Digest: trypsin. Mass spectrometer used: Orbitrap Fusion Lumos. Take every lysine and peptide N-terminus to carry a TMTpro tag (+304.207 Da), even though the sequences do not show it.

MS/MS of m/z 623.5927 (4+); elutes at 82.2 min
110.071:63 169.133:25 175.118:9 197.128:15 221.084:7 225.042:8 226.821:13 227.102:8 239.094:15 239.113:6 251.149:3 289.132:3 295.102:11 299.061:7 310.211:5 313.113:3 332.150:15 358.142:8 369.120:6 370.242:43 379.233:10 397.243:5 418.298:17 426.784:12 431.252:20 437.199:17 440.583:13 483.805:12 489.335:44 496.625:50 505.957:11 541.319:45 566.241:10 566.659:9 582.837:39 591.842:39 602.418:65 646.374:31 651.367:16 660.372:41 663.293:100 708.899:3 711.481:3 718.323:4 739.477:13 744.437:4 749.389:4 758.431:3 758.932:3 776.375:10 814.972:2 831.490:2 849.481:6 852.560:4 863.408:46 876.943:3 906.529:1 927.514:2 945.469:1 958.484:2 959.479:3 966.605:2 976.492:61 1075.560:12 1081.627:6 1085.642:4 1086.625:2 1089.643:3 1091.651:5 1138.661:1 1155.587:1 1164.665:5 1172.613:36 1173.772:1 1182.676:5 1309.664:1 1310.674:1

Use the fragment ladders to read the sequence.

Precursor at m/z 623.5927 and 4+, hence neutral mass 2490.342 Da.

y series, reading in from the C-terminus, initial value water plus a proton (19.018):
y1 175.118: +156.100 = R
y3 437.199: +262.081 = maybe D + F, or D + M(+15.99), or M + M; order not shown
y4 566.241: +129.042 = E
y5 663.293: +97.052 = P
y6 776.375: +113.082 = L/I
y7 863.408: +87.033 = S
y8 976.492: +113.084 = L/I
y9 1075.560: +99.068 = V
y10 1172.613: +97.053 = P
y11 1309.664: +137.051 = H
Gap from the last y ion to MH+: 1181.68 = an open gap

b series, N-terminal residue first, counted from a proton (1.007):
b1 418.298: +417.291 = L/I with the terminal +304.21
b2 489.335: +71.037 = A
b3 602.418: +113.083 = L/I
b4 739.477: +137.059 = H
b5 852.560: +113.083 = L/I
b6 966.605: +114.045 = N
b7 1081.627: +115.022 = D
b8 1182.676: +101.049 = T

Reading, N- to C-terminus: LALHLNDTHPVLSLPE[262.081 Da]R (unresolved stretches are given as masses). L = Leu or Ile.

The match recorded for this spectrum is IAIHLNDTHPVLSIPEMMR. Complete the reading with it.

MM accounts for the 262.081 gap (calc. 262.081).
Whole peptide: calculated 2490.341 Da, measured 2490.342.

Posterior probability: 0.99
Peak assignments:
110.07,immonium H
169.13,internal PV-CO
175.12,y(1)
197.13,internal PV
227.10,internal PE
239.11,internal TH
251.15,internal IH
289.13,y(2)-NH3
310.21,internal PVL
332.15,y(5) 2+
358.14,internal PEM
370.24,b(4) 2+
397.24,internal PVLS
418.30,b(1)
426.78,b(5) 2+
437.20,y(3)
440.58,b(9) 3+
483.81,b(6) 2+
489.34,b(2)
505.96,b(11) 3+
541.32,b(7) 2+
566.24,y(4)
582.84,b(8)-H2O 2+
591.84,b(8) 2+
602.42,b(3)
651.37,b(9)-H2O 2+
660.37,b(9) 2+
663.29,y(5)
708.90,b(10) 2+
711.48,a(4)
739.48,b(4)
758.43,b(11) 2+
758.93,b(11) 2+ isotope
776.38,y(6)
814.97,b(12) 2+
849.48,b(13)-H2O 2+
852.56,b(5)
863.41,y(7)
876.94,y(15) 2+
945.47,y(16) 2+
958.48,y(8)-H2O
966.61,b(6)
976.49,y(8)
1075.56,y(9)
1081.63,b(7)
1155.59,y(10)-NH3
1164.67,b(8)-H2O
1172.61,y(10)
1182.68,b(8)
1309.66,y(11)
1310.67,y(11) isotope